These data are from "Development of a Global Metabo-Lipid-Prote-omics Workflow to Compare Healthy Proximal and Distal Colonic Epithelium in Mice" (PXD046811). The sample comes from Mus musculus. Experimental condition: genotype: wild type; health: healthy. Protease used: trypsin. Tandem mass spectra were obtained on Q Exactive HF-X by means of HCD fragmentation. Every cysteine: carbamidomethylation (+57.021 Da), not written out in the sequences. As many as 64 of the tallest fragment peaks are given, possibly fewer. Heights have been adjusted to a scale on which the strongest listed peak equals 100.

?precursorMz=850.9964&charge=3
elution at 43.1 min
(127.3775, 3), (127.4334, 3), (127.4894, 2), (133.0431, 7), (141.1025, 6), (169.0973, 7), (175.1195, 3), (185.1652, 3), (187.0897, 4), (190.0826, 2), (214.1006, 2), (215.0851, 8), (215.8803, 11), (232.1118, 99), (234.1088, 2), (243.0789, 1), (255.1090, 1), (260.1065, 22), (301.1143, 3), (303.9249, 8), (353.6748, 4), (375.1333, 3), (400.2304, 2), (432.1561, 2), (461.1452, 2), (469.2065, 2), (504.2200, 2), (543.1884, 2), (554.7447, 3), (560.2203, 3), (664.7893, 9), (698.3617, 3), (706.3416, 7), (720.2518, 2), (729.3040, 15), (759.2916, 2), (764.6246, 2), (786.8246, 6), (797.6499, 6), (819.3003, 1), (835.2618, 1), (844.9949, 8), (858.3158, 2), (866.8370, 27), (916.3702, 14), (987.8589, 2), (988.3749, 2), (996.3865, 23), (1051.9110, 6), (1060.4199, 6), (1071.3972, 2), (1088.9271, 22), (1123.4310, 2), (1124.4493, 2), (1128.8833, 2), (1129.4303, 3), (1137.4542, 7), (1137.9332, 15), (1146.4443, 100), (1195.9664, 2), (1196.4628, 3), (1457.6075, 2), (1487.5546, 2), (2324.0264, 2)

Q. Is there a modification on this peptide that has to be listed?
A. Yes, the peptide bears deamidation on N3.

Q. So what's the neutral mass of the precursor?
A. (m/z − 1.00728) × 3 = 2549.967 Da.

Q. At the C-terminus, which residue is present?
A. Arginine, written R.

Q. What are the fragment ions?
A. y1 (175.1195) | y5 (706.3416) | y5^2 (353.6748) | y8^2 (504.2200) | y9^2 (554.7447) | y11^2 (664.7893) | y12 (1457.6075) | y12^2 (729.3040) | y13^2 (786.8246) | y14^2 (866.8370) | y15^2 (916.3702) | y16^2 (996.3865) | y17^2 (1060.4199) | y18^2 (1088.9271) | y19^2 (1146.4443) | y19^3 (764.6246) | y20^2 (1195.9664) | y20^3 (797.6499) | b2 (260.1065) | b3 (375.1333) | b4 (432.1561) | b5 (560.2203) | b6 (720.2518) | y14-NH3^2 (858.3158) | y17-NH3^2 (1051.9110) | y19-NH3^2 (1137.9332) | b5-NH3 (543.1884) | a1 (133.0431) | a2 (232.1118) | prec-H2O^3 (844.9949) | int. N(deam)GQ (301.1143) | int. N(deam)GQC (461.1452) | y20^2 isotope (1196.4628)

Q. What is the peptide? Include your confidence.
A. CVN(deam)GQCVCDEGYTGEDCSQRR 99%